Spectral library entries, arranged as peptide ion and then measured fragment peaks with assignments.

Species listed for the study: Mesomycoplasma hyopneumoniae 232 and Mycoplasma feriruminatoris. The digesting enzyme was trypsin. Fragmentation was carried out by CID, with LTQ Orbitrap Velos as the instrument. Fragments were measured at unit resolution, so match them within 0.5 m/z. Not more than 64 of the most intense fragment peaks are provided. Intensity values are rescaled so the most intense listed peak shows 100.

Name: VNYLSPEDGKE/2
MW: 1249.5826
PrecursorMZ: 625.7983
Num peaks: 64
214.1 11 b2
250.2 2
332.2 4
333.2 5 y3
359.3 2
372.4 3
377.2 35 b3
378.2 6 b3 iso1
391.2 8
419.3 2
443.4 2
444.4 2
445.3 12
446.3 9
448.2 9 y4
460.3 4
461.4 2
462.3 7 a4
464.3 4
473.3 5 b4-17
474.4 2 b4-17 iso1
478.3 2
490.3 10 b4
491.5 2 b4 iso1
510.4 5
514.4 3
518.4 3
519.2 3
527.3 9
531.4 2
532.3 4
534.6 3
542.3 4
543.4 3
549.4 2 a5
559.2 12 y5-18 or b5-18
560.3 10
561.5 2
567.8 2
576.5 3 y10(2+)
577.4 10 b5 or y5
578.4 3
593.9 2
599.5 2
656.4 3
674.3 74 y6
675.3 15 y6 iso1
743.4 6 y7-18
761.4 100 y7
762.4 28 y7 iso1
803.4 2 b7
856.5 4 y8-18
874.5 39 y8
875.4 10 y8 iso1
900.5 2
918.6 4 b8
919.5 2 b8 iso1
1019.6 2 y9-18
1037.6 32 y9
1038.6 16 y9 iso1
1103.7 3 b10
1104.7 3
1151.6 5 y10
1152.6 2 y10 iso1
Probability: 0.99